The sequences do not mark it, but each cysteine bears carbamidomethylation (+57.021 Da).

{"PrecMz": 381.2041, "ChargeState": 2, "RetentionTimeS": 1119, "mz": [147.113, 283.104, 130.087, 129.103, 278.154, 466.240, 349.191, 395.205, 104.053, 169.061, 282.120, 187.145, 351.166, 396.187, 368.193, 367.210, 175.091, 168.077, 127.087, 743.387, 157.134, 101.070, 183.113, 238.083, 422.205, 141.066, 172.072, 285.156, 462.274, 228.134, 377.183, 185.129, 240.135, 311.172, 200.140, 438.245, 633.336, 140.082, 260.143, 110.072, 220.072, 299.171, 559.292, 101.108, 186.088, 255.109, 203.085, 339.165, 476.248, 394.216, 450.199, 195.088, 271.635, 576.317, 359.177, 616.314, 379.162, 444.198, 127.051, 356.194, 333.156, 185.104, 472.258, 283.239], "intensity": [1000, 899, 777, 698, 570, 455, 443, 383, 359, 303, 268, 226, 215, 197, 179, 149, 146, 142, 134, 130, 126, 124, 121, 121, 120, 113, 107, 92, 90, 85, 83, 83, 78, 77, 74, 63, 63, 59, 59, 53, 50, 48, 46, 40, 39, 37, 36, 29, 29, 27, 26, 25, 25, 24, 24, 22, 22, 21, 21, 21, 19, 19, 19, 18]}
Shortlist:
1. QGNLAMK [0.99]
Elemental formula: C31H56N10O10S | Monoisotopic mass: 760.3902 Da | Precursor mass error: +4.6 ppm | From protein: 4-hydroxybutyryl-CoA dehydratase/vinylacetyl-CoA-Delta-isomerase (HMPREF9195_01869, A0AA87NQI7) | Neutral mass: 760.394 Da | Stretches of unproven order: none
What each peak is:
101.070  a1
101.108  imm K
104.053  imm M
129.103  y1-H2O
130.087  y1-NH3
147.113  y1
157.134  internal LA-CO
168.077  b2-H2O
169.061  b2-NH3
172.072  internal GN
175.091  internal AM-CO
185.129  internal LA
186.088  b2
200.140  internal NL-CO
203.085  internal AM
228.134  internal NL
260.143  y2-H2O
278.154  y2
282.120  b3-H2O
283.104  b3-NH3
285.156  internal GNL
299.171  internal NLA
349.191  y3
356.194  internal GNLA
395.205  b4-H2O
396.187  b4-NH3
462.274  y4
466.240  b5-H2O
559.292  y5-NH3
576.317  y5
616.314  y6-NH3
633.336  y6

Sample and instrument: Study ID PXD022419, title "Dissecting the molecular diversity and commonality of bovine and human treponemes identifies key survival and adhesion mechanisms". Sample details: material: cell pellet. Protease for the digest: trypsin. Instrument = Q Exactive.